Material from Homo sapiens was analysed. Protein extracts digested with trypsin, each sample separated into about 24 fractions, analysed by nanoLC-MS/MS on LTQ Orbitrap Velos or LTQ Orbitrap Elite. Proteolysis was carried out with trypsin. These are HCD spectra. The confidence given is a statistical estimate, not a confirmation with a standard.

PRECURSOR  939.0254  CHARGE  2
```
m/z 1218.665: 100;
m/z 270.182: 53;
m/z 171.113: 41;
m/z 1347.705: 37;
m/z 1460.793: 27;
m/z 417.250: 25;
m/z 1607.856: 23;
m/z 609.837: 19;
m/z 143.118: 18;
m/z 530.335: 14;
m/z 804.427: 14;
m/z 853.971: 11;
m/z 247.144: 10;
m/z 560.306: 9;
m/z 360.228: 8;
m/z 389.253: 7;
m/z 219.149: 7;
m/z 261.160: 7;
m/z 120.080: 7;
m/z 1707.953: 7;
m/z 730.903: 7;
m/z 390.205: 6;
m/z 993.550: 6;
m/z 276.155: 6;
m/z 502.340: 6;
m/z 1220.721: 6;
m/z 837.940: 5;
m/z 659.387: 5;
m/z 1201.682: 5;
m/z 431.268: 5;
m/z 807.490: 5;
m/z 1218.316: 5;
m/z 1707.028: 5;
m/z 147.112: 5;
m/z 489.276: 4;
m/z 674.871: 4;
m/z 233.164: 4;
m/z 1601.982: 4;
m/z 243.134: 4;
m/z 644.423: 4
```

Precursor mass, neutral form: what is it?
1876.036 Da, where the mass equals 2 times (m/z − 1.00728).

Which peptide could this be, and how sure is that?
{"AVVFLEPQWYRVLEK": 0.99}

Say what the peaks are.
y(9) = 1218.665; b(3) = 270.182; b(2) = 171.113; y(10) = 1347.705; y(11) = 1460.793; b(4) = 417.250; y(12) = 1607.856; y(9)++ = 609.837; a(2) = 143.118; b(5) = 530.335; y(12)++ = 804.427; y(13)++ = 853.971; int VF = 247.144; int VFL = 360.228; a(4) = 389.253; int VF-CO = 219.149; int FL = 261.160; imm F = 120.080; y(11)++ = 730.903; int FLE = 390.205; y(7) = 993.550; y(2) = 276.155; a(5) = 502.340; y(1) = 147.112; int FL-CO = 233.164; int LE = 243.134